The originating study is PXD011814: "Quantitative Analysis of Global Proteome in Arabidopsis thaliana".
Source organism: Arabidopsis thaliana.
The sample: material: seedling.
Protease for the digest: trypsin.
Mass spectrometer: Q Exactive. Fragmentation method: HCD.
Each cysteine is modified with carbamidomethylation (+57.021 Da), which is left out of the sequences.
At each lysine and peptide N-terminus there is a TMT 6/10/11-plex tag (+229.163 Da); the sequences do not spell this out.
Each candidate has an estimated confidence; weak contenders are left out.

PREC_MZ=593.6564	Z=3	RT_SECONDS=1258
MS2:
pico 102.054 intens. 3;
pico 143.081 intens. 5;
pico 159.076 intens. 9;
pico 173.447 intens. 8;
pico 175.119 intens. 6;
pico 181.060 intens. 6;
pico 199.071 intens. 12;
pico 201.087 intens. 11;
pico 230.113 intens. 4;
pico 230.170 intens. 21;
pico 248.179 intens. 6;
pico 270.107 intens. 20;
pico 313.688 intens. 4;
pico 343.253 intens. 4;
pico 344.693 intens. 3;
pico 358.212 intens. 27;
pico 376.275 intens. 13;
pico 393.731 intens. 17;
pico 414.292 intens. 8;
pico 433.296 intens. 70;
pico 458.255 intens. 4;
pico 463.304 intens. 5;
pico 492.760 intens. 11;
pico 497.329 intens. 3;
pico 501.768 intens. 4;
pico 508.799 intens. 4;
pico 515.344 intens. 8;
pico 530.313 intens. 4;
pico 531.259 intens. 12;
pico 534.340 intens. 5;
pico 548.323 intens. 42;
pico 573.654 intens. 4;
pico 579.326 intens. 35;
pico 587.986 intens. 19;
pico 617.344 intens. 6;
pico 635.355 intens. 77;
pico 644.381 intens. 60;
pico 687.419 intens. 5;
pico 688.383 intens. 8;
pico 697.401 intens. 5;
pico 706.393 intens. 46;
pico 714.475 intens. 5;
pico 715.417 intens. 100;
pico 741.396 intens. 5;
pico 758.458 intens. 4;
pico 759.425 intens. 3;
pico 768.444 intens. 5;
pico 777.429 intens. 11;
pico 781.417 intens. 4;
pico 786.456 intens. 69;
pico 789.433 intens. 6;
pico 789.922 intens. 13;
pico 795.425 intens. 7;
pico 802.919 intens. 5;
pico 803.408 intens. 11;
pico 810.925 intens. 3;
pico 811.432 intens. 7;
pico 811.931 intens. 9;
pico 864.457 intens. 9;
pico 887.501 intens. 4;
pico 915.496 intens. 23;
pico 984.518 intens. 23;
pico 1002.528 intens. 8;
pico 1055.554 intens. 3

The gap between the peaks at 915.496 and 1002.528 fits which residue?
Here the gap is 87.032, a match for serine (S) with its residue mass of 87.032.

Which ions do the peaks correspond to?
376.28 = y(1) +K, 433.30 = y(2) +G, 548.32 = y(3) +D, 635.36 = y(4) +S, 706.39 = y(5) +A, 777.43 = y(6) +A, 864.46 = y(7) +S, 343.25 = b(1) +L, 414.29 = b(2) +A, 644.38 = b(4) +TE, 715.42 = b(5) +A, 786.46 = b(6) +A, 915.50 = b(7) +E, 1002.53 = b(8) +S, 530.31 = y(3)-H2O, 617.34 = y(4)-H2O, 688.38 = y(5)-H2O, 344.69 = y(5)-H2O^2, 759.43 = y(6)-H2O, 497.33 = b(3)-H2O, 697.40 = b(5)-H2O, 768.44 = b(6)-H2O, 984.52 = b(8)-H2O, 1055.55 = b(9)-H2O, 687.42 = a(5), 758.46 = a(6), 887.50 = a(7), 587.99 = p-NH3^3, 143.08 = int AA, 159.08 = int SA, 201.09 = int EA, 230.11 = int SAA, 102.05 = immonium E, 230.17 = cleaved tag

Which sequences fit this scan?
LATEAAESAASDGK
Estimated probability: 99%